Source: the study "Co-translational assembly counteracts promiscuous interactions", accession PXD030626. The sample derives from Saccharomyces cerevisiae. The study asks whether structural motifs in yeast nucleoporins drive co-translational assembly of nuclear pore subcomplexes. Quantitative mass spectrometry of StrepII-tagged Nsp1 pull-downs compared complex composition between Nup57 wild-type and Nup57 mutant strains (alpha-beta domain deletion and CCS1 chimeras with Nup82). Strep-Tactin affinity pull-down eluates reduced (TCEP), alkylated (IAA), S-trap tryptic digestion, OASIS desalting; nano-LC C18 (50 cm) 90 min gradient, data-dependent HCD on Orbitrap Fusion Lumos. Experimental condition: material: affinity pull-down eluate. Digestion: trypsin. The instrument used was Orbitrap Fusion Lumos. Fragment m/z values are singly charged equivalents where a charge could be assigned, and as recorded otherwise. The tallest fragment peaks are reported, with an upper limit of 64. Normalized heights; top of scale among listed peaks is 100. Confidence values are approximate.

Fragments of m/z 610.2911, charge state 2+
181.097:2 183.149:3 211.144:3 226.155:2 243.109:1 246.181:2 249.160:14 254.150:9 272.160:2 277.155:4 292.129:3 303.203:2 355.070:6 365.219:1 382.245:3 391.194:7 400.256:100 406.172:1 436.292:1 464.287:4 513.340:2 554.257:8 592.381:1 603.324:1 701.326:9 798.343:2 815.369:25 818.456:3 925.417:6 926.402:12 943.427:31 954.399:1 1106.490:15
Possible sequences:
  IYQNFYSER: 99%
Modified residues: none | Share of listed intensity explained: 48% | Cleavages seen: 6 of 8
What each peak is:
  243.109 QN internal
  249.160 a2
  277.155 b2
  292.129 YQ internal
  391.194 y3
  406.172 YQN internal
  554.257 y4
  701.326 y5
  798.343 y6-NH3
  815.369 y6
  925.417 y7-H2O
  926.402 y7-NH3
  943.427 y7
  1106.490 y8